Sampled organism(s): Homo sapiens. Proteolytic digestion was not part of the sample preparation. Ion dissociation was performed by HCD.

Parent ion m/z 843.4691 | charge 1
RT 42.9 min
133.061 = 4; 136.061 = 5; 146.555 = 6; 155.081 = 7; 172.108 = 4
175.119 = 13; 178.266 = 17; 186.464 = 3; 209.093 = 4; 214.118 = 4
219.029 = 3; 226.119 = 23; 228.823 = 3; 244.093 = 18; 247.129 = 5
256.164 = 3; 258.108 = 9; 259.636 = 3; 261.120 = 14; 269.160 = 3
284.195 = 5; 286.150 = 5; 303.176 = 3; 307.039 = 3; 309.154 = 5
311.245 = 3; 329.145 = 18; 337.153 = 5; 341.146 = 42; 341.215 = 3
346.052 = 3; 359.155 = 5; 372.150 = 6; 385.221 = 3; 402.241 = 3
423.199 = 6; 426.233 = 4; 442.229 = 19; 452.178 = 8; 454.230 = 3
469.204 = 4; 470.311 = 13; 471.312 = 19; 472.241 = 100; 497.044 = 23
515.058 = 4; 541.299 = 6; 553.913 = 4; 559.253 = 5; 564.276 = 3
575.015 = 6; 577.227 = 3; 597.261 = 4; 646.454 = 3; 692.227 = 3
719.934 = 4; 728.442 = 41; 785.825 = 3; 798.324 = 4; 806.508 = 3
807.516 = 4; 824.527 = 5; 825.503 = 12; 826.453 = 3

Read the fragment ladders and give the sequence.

Precursor record: m/z 843.4691 | charge 1+ | neutral mass 842.462 Da.

y series, read from the C-terminus, beginning at water plus a proton (19.018):
y1 175.119: +156.101 = R
y ion 303.176: +128.057 = possibly Q, or A + G (order not shown)
y ion 402.241: +99.065 = V
y ion 728.442: +326.201 = a stretch that the mass alone does not identify
Subtract the last y ion from the whole peptide (MH+): 115.03 = D

In the b series, reading runs from the N-terminus and begins at a proton (1.007):
b ion 258.108: +257.101 = possibly A + W, or E + Q (order not shown)
b ion 329.145: +71.037 = A
b ion 442.229: +113.084 = L/I
b ion 541.299: +99.070 = V
Last b ion to whole peptide (MH+, less water): 284.16 = possibly Q + R (order not shown)

Across the two ladders, b 258.108 to the complement of y 728.442: 142.07 = possibly A + A

Sequence with mass gaps: D<gap 142.07>ALV<gap 128.057>R. Any L could be I.

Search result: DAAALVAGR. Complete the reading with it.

142.07: AA, 142.074 by calculation
128.057: AG, 128.059 by calculation
Whole peptide: calculated 842.461 Da, measured 842.462.

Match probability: 98%
Peak labels: 175.119 -> y(1); 214.118 -> internal AAA; 256.164 -> internal AAL; 258.108 -> b(3); 284.195 -> internal ALV; 303.176 -> y(3); 329.145 -> b(4); 341.215 -> internal LVAG; 385.221 -> y(4)-NH3; 402.241 -> y(4); 442.229 -> b(5); 541.299 -> b(6); 728.442 -> y(8)